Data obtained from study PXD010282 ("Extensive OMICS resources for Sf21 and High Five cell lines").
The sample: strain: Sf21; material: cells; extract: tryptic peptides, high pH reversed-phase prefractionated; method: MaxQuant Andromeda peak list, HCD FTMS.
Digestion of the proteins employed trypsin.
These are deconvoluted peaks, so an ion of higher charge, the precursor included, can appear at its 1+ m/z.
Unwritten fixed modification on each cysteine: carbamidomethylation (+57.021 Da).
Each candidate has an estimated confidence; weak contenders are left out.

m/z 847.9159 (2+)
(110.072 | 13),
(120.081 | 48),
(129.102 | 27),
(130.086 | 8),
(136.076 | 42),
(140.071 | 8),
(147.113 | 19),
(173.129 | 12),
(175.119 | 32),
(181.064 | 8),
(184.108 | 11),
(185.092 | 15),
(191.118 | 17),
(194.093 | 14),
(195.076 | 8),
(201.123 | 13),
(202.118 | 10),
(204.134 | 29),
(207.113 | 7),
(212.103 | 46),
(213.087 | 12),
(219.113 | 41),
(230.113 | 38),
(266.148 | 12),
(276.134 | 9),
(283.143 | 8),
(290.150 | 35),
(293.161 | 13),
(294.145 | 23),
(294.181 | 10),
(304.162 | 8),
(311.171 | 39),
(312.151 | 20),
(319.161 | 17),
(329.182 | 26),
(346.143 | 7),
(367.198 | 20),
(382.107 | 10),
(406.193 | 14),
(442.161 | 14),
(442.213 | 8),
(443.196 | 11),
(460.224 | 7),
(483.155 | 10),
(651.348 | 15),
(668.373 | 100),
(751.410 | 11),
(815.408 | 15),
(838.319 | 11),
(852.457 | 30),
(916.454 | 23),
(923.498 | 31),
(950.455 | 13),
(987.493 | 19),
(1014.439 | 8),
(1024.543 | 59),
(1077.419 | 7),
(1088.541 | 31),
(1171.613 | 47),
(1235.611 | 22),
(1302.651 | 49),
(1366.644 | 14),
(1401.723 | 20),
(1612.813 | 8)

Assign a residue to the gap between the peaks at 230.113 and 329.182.
The gap equals 99.069 and corresponds to valine (V), which has a residue mass of 99.068.

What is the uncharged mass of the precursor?
Multiplying (m/z − 1.00728) by 2 gives a neutral mass of 1693.817 Da.

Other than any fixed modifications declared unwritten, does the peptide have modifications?
Yes; oxidation on M9.

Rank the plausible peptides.
QTVMFTATM(ox)PPAVER
Confidence: 99%

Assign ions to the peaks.
immonium F (120.081), int(TV-CO) (173.129), y1 (175.119), int(TV) (201.123), a2 (202.118), b2-H2O (212.103), b2-NH3 (213.087), b2 (230.113), int(PPA) (266.148), y2 (304.162), b3-H2O (311.171), b3 (329.182), int(TM(ox)P) (346.143), b4-H2O (442.213), b4-NH3 (443.196), b4 (460.224), y6-NH3 (651.348), y6 (668.373), y7-CH4SO (751.410), y7 (815.408), y8-CH4SO (852.457), y8 (916.454), y9-CH4SO (923.498), y9 (987.493), y10-CH4SO (1024.543), y10 (1088.541), y11-CH4SO (1171.613), y11 (1235.611), y12-CH4SO (1302.651), y12 (1366.644), y13-CH4SO (1401.723)

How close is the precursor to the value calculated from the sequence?
The m/z should be 847.9157 in theory, so the error is +0.3 ppm.

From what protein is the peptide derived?
Probable ATP-dependent RNA helicase DDX23 (LOC118262377, A0A2H1VT46, Spodoptera frugiperda), residues 668 to 682; the same sequence is also encoded elsewhere (other genes: 1).